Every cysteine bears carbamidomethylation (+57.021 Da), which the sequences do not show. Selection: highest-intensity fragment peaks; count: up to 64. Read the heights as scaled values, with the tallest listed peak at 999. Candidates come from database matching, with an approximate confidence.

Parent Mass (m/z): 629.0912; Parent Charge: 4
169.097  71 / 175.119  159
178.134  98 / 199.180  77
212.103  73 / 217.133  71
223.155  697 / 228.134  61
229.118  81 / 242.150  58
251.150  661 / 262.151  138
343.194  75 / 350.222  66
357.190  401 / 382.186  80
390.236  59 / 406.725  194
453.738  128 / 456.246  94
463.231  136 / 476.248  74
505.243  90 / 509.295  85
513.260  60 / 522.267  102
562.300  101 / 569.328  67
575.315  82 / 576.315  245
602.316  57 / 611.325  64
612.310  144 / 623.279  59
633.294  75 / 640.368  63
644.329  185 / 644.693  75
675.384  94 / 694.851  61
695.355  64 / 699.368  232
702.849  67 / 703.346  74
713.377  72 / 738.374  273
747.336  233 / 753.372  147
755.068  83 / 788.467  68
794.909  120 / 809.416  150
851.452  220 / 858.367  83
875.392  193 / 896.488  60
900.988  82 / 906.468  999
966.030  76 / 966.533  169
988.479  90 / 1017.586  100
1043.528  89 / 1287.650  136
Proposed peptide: HIPDLHVLISTPFHPAYVTAER - 0.99
PTMs: none; Chemical formula: C117H177N31O31; Monoisotopic mass: 2512.3227 Da; Precursor error: +5.2 ppm; Bonds covered: 15 of 21; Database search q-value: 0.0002; Precursor neutral mass: 2512.336 Da
Assigned peaks: 906.468: y8+; 223.155: a2+; 251.150: b2+; 357.190: b6++; 738.374: y6+; 576.315: b5+; 851.452: y15++; 406.725: b7++; 644.329: y11++; 175.119: y1+; 809.416: y7+; 463.231: b4+; 1287.650: y11+; 453.738: y8++; 794.909: y14++; 522.267: y9++; 562.300: internal PDLHV; 675.384: internal PDLHVL; 1043.528: y9+; 755.068: y20+++; 900.988: y16++; 575.315: y5+; 229.118: internal DL; 382.186: internal PFH; 476.248: y4+; 713.377: b6+; 169.097: internal PA; 350.222: internal LHV; 695.355: y12++ 13C; 694.851: y12++; 513.260: y9-H2O++

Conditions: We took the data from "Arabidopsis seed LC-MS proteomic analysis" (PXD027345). Taxonomy: Arabidopsis thaliana. Experimental condition: strain: Columbia-0; material: germinating seeds; genotype: wild type; extract: total protein, chloroform/methanol precipitation, tryptic digest. The proteins were cleaved with trypsin. Fragment spectra were generated by HCD and measured on Q Exactive HF.